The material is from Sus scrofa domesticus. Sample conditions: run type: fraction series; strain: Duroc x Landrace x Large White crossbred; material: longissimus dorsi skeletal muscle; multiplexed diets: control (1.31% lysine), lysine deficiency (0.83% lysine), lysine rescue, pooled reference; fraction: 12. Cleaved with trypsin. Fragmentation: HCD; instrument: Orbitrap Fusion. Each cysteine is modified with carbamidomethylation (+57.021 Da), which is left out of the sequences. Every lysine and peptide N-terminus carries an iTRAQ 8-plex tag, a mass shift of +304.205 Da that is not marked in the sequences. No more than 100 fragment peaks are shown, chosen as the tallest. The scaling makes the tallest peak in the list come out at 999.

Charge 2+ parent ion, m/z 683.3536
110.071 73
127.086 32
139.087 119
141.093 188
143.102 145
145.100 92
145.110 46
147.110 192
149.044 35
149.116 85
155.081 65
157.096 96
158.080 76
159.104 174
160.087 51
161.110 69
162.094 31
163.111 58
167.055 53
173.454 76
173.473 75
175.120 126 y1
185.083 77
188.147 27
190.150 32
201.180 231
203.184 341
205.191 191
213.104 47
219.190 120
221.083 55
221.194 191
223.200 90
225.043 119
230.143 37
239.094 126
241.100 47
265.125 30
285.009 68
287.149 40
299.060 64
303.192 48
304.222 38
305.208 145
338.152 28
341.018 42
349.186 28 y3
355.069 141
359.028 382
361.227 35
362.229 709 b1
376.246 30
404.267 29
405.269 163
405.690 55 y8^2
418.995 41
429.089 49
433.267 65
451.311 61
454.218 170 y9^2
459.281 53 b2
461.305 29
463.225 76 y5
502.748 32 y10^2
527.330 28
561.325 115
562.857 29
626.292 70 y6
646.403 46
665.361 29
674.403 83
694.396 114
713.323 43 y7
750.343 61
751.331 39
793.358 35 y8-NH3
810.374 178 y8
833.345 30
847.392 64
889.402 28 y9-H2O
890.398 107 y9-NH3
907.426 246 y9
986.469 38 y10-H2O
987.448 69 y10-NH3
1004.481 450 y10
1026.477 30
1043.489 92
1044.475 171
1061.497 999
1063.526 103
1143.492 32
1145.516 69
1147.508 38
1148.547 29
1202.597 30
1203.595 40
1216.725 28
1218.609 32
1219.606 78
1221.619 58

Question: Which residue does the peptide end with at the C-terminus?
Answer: R, arginine.

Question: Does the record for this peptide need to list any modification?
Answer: None.

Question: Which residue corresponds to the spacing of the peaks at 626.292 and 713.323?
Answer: The separation is 87.031, consistent with serine (S) at residue mass 87.032.

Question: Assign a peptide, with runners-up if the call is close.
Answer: GPPPSYGGSSR (firm)

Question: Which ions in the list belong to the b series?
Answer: b1 and b2.